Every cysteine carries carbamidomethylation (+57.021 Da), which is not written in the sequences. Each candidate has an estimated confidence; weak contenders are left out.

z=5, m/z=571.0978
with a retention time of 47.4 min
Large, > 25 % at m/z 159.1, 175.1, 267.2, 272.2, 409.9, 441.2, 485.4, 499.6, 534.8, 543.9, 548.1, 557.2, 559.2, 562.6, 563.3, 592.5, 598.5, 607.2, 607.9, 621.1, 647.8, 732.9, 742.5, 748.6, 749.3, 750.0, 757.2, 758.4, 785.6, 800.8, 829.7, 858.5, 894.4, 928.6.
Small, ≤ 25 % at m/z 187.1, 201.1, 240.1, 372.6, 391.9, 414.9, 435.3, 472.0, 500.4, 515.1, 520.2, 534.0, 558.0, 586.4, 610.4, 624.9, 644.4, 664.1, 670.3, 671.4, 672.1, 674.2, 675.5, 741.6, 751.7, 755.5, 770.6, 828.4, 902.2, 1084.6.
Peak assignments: 175.1 y1; 435.3 y3; 563.3 y4; 828.4 y6; 414.9 y6^2+; 1084.6 y8; 664.1 y10^2+; 757.2 y11^2+; 485.4 b4; 499.6 b8^2+; 621.1 b10^2+; 670.3 b11^2+; 675.5 b16^3+; 159.1 imm. W
Possible identities:
1. KLQDQQKQNEVWLEQQHQQFLR, 99%
Mods: none
Molecular formula: C125H195N39O38
Calculated monoisotopic mass: 2850.4525 Da
Precursor mass error: +0.0 ppm
Share of listed intensity explained: 27%
Bond coverage: 10 of 21
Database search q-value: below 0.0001
Protein's organism: Toxoplasma gondii
Residues the ladder does not order: K1-D4, Q5-Q8, N9-E10, L13-E14, H17-Q18, F20-L21

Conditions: The specimen is from Toxoplasma gondii. Cleaved with trypsin. Spectra were acquired on Orbitrap Eclipse. MS2 resolution: low (0.5 m/z tolerance).